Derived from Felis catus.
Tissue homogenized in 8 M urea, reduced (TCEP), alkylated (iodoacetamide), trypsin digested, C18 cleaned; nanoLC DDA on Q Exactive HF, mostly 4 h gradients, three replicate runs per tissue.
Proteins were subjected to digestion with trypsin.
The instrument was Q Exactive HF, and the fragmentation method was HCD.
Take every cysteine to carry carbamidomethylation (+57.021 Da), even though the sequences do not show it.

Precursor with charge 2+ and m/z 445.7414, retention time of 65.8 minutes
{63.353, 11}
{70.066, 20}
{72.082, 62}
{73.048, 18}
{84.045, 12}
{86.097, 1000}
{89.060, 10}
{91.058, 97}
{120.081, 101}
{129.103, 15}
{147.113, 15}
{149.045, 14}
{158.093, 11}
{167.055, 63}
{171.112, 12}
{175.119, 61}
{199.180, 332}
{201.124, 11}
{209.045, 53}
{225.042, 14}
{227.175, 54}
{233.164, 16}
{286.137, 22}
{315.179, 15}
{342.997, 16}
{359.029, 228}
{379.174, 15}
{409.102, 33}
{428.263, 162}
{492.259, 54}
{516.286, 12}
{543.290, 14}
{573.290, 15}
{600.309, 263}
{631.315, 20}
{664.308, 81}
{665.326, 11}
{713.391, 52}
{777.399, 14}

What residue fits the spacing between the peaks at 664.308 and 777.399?
They sit 113.091 apart, and that matches leucine or isoleucine (L/I) (residue mass 113.084).

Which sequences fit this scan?
LLGDLGM(+15.99)R
Conf.: very strong, 99%
Alternatives: n/a

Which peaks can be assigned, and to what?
[(86.097, "imm. L/I"), (158.093, "y1-NH3"), (171.112, "internal LG"), (175.119, "y1"), (199.180, "a2"), (227.175, "b2"), (286.137, "internal LGD"), (315.179, "y3-CH4SO"), (379.174, "y3"), (428.263, "y4-CH4SO"), (492.259, "y4"), (543.290, "y5-CH4SO"), (600.309, "y6-CH4SO"), (664.308, "y6"), (713.391, "y7-CH4SO"), (777.399, "y7")]

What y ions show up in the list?
y1, y3, y4, y6 and y7.